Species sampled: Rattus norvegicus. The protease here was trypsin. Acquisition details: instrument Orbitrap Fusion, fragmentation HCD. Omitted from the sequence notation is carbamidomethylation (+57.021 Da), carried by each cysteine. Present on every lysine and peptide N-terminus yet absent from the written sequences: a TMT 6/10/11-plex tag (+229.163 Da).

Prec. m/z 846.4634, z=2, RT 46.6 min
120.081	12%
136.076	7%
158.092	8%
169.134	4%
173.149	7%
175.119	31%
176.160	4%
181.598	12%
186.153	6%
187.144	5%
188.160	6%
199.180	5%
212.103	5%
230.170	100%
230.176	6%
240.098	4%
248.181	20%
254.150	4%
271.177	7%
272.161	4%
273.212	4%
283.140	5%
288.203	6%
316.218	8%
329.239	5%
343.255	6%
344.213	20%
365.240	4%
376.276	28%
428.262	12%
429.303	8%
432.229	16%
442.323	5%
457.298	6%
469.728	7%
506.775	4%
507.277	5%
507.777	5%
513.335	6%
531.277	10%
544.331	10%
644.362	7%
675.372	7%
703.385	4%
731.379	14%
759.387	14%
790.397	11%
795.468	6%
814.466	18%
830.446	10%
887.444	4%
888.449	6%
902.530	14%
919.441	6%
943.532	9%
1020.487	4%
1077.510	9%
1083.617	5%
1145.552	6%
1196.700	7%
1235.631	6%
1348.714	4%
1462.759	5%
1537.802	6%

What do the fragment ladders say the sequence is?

Precursor m/z = 846.4634, charge = 2+, neutral mass = 1690.912 Da.

y series, read from the C-terminus, starting from water plus a proton (19.018):
y1 175.119: +156.101 = R
y2 288.203: +113.084 = L/I
y 902.530: +614.327 = a stretch of undetermined residues
y 1235.631: +333.101 = a gap, perhaps M(+15.99) + W
y 1348.714: +113.083 = L/I
The whole peptide (MH+) lies 343.21 above the last y ion, matching N with the terminal +229.16

b ions in order from the N-terminus, measured from a proton (1.007):
b1 344.213: +343.206 = N with the terminal +229.16
b2 457.298: +113.085 = L/I
b3 544.331: +87.033 = S
b4 675.372: +131.041 = M
b5 790.397: +115.025 = D
b6 919.441: +129.044 = E
b7 1020.487: +101.046 = T
b8 1077.510: +57.023 = G

From b 1077.510, y 288.203 and the neutral mass: 327.21 = a stretch of undetermined residues

So far the sequence reads NLSMDETG[327.21]LR, with masses in place of the unread parts. L = Leu or Ile.

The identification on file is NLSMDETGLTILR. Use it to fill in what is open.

327.21 Da is LTI, whose residues add up to 327.216.
The whole peptide comes to 1690.913 Da, against 1690.912 measured.

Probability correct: 99%
Assigned peaks: 158.092 [y1-NH3]; 175.119 [y1]; 230.170 [tag ion]; 254.150 [internal TGL-H2O]; 271.177 [y2-NH3]; 272.161 [internal TGL]; 288.203 [y2]; 316.218 [a1]; 344.213 [b1]; 429.303 [a2]; 457.298 [b2]; 544.331 [b3]; 675.372 [b4]; 790.397 [b5]; 902.530 [y8]; 919.441 [b6]; 1020.487 [b7]; 1077.510 [b8]; 1235.631 [y11]; 1348.714 [y12]